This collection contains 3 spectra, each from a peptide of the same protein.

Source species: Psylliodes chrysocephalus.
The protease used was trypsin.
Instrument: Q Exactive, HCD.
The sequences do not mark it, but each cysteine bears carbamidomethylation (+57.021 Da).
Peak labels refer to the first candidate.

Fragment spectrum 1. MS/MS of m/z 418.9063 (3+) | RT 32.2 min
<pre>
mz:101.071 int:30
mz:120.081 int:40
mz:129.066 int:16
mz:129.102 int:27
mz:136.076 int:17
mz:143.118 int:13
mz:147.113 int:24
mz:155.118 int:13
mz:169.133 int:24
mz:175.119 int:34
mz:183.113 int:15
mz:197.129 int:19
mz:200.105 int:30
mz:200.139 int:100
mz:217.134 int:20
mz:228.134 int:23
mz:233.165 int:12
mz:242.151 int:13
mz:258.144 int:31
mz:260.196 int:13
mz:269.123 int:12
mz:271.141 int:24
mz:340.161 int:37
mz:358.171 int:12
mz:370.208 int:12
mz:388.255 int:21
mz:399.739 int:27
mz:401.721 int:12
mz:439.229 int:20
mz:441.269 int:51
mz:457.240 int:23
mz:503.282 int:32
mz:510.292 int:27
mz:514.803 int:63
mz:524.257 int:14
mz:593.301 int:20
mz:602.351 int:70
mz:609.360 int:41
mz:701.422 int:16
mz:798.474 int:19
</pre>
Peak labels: 147.11 = y1 +K, 388.26 = y3 +LQ, 503.28 = y4 +D, 602.35 = y5 +V, 701.42 = y6 +V, 798.47 = y7 +P, 399.74 = y7(2+), 129.07 = b2 +AG, 200.11 = b3 +A, 271.14 = b4 +A, 370.21 = b5 +V, 457.24 = b6 +S, 129.10 = y1-18, 258.14 = y2-17, 439.23 = b6-18, 101.07 = a2, 242.15 = internal-AAV
Peptide: AGAAVSPVVDLQK - 0.99

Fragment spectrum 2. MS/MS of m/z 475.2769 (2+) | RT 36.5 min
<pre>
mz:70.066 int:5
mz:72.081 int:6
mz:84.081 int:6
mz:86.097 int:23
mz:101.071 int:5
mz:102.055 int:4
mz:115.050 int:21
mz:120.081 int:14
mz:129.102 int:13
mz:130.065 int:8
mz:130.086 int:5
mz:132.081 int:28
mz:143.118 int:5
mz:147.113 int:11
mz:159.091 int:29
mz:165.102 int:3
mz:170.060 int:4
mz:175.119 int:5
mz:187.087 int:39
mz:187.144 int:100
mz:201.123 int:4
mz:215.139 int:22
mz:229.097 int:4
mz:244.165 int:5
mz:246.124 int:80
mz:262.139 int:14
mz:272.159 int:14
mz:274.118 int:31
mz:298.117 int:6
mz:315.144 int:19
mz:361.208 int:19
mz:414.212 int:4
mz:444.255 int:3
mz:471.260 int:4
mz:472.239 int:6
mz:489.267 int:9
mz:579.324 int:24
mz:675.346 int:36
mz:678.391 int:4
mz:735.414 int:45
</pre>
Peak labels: 175.12 = y1 +R, 579.32 = y5, 678.39 = y6 +V, 735.41 = y7 +G, 215.14 = b2 +TL, 272.16 = b3 +G, 187.14 = a2, 244.17 = a3, 72.08 = imm V, 86.10 = imm L/I, 120.08 = imm F
Peptide: TLGVGFVTR - 0.99

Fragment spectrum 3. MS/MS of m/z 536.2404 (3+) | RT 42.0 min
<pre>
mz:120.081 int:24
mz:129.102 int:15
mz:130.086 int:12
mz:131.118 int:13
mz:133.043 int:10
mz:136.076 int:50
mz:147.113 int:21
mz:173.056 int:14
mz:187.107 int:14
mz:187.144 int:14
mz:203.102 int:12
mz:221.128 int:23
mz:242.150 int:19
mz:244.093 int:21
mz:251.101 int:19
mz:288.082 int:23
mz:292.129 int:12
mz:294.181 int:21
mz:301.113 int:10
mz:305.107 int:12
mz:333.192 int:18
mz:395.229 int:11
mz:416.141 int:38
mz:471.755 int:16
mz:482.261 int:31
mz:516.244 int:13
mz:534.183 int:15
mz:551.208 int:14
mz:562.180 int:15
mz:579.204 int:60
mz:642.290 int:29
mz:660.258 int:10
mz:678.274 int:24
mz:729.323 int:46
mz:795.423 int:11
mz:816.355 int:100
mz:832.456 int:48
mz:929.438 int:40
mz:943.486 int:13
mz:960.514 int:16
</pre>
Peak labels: 147.11 = y1 +K, 294.18 = y2 +F, 395.23 = y3 +T, 482.26 = y4 +S, 642.29 = y5 +C, 729.32 = y6 +S, 816.36 = y7 +S, 929.44 = y8 +L, 173.06 = b2 +DG, 288.08 = b3 +D, 416.14 = b4 +Q, 579.20 = b5 +Y, 678.27 = b6 +V, 129.10 = y1-18, 130.09 = y1-17, 562.18 = b5-17, 660.26 = b6-18, 551.21 = a5, 244.09 = internal-DQ, 292.13 = internal-QY, 301.11 = internal-GDQ, 120.08 = imm F, 133.04 = imm C(cam), 136.08 = imm Y
Peptide: DGDQYVLSSCSTFK - 0.99

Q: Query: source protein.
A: Fatty acid-binding protein, muscle (PSYICH_LOCUS9855, A0A9P0D148).

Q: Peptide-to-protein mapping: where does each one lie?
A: TLGVGFVTR (25-33), AGAAVSPVVDLQK (35-47), DGDQYVLSSCSTFK (48-61).

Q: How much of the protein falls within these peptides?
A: Sequence coverage: 36/136 residues, 26%.